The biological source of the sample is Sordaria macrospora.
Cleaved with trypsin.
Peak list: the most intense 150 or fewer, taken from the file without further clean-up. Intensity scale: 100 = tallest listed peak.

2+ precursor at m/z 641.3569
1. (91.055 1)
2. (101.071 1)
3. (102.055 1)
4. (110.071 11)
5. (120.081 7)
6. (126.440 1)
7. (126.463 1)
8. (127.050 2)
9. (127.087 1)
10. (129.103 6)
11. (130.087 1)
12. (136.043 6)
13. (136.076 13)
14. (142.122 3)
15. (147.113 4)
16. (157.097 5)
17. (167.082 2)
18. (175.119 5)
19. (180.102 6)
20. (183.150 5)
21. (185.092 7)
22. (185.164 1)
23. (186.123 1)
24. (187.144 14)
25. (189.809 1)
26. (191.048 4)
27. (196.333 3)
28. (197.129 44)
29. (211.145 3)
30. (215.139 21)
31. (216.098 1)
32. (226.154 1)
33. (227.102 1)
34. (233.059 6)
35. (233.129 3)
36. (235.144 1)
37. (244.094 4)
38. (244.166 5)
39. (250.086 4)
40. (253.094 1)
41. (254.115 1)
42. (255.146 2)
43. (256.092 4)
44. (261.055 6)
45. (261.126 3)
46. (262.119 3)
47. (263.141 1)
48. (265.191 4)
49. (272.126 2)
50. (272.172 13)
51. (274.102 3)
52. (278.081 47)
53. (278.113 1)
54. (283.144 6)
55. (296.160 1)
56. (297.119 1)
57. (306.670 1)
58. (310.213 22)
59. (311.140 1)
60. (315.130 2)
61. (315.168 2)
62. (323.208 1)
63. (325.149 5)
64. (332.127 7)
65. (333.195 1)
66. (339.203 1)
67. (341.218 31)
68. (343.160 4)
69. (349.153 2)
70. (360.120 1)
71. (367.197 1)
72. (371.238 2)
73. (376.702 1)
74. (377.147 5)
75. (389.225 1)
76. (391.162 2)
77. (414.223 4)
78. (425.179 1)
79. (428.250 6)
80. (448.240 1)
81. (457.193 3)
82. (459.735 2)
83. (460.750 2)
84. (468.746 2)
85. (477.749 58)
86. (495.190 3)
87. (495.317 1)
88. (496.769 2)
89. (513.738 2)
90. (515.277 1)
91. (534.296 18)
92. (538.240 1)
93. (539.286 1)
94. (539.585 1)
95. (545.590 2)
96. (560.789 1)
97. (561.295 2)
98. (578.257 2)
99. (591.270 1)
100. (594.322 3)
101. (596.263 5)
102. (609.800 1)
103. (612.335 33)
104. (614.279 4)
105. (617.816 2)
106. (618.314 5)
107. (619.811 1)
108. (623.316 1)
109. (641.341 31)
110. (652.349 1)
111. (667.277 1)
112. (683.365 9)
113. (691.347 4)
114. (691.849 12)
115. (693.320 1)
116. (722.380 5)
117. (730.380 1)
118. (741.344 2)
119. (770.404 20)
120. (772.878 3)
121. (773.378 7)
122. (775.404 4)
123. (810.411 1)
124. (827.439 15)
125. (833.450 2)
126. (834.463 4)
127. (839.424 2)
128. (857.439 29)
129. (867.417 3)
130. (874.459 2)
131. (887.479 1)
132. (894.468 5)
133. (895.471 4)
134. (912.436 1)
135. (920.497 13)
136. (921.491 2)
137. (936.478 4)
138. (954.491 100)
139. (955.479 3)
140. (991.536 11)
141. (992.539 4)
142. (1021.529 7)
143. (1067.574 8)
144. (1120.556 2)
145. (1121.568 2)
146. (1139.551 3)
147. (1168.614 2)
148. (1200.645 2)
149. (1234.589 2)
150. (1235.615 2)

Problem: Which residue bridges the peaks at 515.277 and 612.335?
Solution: Gap: 97.058 | Match: proline (P) | Residue mass: 97.053

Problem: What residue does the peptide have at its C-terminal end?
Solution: Lysine (K).

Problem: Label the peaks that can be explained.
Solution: [(147.113, "y1"), (244.166, "y2"), (341.218, "y3"), (428.250, "y4"), (515.277, "y5"), (612.335, "y6"), (306.670, "y6++"), (770.404, "y8"), (857.439, "y9"), (954.491, "y10"), (477.749, "y10++"), (1067.574, "y11"), (534.296, "y11++"), (1168.614, "y12"), (215.139, "b2"), (129.103, "y1-H2O"), (130.087, "y1-NH3"), (226.154, "y2-H2O"), (323.208, "y3-H2O"), (594.322, "y6-H2O"), (376.702, "y8-H2O++"), (839.424, "y9-H2O"), (936.478, "y10-H2O"), (468.746, "y10-H2O++"), (197.129, "b2-H2O"), (310.213, "b3-H2O"), (187.144, "a2"), (157.097, "int(PS-CO)"), (167.082, "int(PS-H2O)"), (183.150, "int(LP-CO)"), (185.092, "int(PS)"), (211.145, "int(LP)"), (254.115, "int(PSS-H2O)"), (272.126, "int(PSS)"), (343.160, "int(PSSA)")]

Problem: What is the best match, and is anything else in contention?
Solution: ITLPSSAPSSPPK - 99%

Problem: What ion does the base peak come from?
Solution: m/z 954.491 = y10; the last 10 residues (PSSAPSSPPK), charge 1+.

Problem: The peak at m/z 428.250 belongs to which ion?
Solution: Peak at m/z 428.250, assigned y4: the last 4 residues (SPPK), charge 1+.

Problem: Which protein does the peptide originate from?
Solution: Beta-glucosidase cel3A (SMACR_05638, A0A8S8ZIP8), residues 659 to 671.